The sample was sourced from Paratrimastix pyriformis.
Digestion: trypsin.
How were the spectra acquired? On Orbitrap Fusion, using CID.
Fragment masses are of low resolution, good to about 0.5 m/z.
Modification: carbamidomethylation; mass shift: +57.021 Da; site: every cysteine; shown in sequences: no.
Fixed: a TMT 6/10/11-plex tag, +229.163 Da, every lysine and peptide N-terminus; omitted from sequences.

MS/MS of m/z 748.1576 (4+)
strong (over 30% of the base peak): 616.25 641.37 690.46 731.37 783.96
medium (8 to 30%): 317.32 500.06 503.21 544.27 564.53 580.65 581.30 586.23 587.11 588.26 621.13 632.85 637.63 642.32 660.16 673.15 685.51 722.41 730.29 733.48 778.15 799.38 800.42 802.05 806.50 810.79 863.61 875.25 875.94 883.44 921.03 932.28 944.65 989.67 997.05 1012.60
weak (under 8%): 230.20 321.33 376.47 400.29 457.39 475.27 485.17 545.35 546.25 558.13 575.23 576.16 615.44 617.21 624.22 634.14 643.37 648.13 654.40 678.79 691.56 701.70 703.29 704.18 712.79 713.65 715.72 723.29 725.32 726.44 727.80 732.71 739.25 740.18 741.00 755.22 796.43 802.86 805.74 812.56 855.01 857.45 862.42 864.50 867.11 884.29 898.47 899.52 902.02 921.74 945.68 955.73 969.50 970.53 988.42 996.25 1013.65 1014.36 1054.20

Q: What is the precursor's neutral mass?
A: 2988.601 Da, calculated as (m/z − 1.00728) × 4.

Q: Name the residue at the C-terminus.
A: Lysine (K).

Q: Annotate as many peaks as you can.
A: y3 +PAK at 544.27; y4 +P at 641.37; y5^2 +K at 500.06; y6^2 +E at 564.53; y7^2 +I at 621.13; y8^2 +E at 685.51; y11^2 +DLQ at 863.61; y12^2 +D at 921.03; y13^2 +H at 989.67; y13^3 at 660.16; b2 +GL at 400.29; b3 +G at 457.39; b4 +E at 586.23; b7 +PAE at 883.44; b8 +E at 1012.60; b10^2 +HD at 632.85; b11^2 +D at 690.46; b13^2 +LQ at 810.79; b14^2 +E at 875.25; b15^2 +I at 932.28; b17^3 +EK at 783.96; b13-H2O^2 or y17^3 at 802.05; b4 M+1 at 587.11; y4 M+1 at 642.32; b7 M+1 at 884.29; b8 M+1 at 1013.65

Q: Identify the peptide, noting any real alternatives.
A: GLGEPAEEHDDLQEIEKPPAK
Assignment confidence: firm

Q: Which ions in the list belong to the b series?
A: b2, b3, b4, b7, b8, b10, b11, b13, b14, b15 and b17.